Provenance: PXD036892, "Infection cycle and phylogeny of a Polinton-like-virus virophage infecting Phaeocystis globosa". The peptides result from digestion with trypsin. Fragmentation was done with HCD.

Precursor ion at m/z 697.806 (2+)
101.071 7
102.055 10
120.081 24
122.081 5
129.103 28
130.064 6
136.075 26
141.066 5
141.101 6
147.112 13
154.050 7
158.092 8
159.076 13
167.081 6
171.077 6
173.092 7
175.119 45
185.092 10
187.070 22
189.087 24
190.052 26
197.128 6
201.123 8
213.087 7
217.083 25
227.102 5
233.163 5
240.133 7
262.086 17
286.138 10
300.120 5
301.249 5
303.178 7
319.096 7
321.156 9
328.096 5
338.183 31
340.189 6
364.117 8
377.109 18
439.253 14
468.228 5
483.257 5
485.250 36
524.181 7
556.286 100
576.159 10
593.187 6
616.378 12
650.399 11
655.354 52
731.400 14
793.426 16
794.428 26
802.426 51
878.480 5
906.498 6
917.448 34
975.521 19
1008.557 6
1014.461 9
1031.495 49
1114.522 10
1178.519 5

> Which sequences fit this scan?
SEM[+15.9949]NDFVAFYR [99%]

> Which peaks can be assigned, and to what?
102.06 -> immonium E; 120.08 -> immonium F; 136.08 -> immonium Y; 158.09 -> y_1-NH3; 175.12 -> y_1; 189.09 -> a_2; 217.08 -> b_2; 262.09 -> internal-M[+15.9949]N; 300.12 -> b_3-CH4SO; 321.16 -> y_2-NH3; 338.18 -> y_2; 364.12 -> b_3; 377.11 -> internal-M[+15.9949]ND; 468.23 -> y_3-NH3; 485.25 -> y_3; 524.18 -> internal-M[+15.9949]NDF; 556.29 -> y_4; 576.16 -> b_5-NH3; 593.19 -> b_5; 655.35 -> y_5; 802.43 -> y_6; 917.45 -> y_7; 1014.46 -> y_8-NH3; 1031.50 -> y_8; 1178.52 -> y_9

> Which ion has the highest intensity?
m/z 556.286, ion y_4, the last 4 residues (AFYR), charge 1+.